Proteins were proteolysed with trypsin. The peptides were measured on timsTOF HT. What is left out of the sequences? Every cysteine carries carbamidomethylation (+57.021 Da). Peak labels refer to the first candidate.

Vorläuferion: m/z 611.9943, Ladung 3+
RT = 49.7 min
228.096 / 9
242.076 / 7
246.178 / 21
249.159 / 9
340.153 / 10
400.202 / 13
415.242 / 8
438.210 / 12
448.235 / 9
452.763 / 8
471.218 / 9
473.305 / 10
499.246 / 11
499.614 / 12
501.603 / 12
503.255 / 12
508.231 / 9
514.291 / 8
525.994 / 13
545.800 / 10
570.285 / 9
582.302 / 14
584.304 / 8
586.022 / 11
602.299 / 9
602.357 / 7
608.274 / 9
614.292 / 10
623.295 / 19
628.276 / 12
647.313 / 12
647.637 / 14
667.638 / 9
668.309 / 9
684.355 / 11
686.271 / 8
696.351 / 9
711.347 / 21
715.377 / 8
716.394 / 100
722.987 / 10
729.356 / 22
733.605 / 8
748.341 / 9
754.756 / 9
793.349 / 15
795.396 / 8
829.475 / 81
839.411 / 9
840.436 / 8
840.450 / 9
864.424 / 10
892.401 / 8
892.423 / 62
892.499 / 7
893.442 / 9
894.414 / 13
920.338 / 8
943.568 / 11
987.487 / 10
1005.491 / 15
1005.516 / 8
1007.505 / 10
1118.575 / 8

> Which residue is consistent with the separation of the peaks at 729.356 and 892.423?
A residue mass of 163.063, that of tyrosine (Y), matches the observed gap of 163.067.

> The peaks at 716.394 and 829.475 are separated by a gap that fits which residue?
Delta = 113.081; match: leucine or isoleucine (L/I) (residue mass 113.084).

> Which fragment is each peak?
246.18  y2
473.31  y4
602.36  y5
716.39  y6
829.48  y7
415.24  y7^2
400.20  b3
729.36  b6
892.42  b7
1005.52  b8
503.26  b8^2
1118.58  b9
582.30  b5-H2O
711.35  b6-H2O
987.49  b8-H2O
864.42  a7
471.22  LNEN internal

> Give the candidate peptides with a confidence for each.
VYHLSEYLLNENLVK (very strong)

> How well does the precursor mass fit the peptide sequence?
The expected m/z is 611.9964, making the error -3.4 ppm.

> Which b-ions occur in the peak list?
b3, b6, b7, b8 and b9.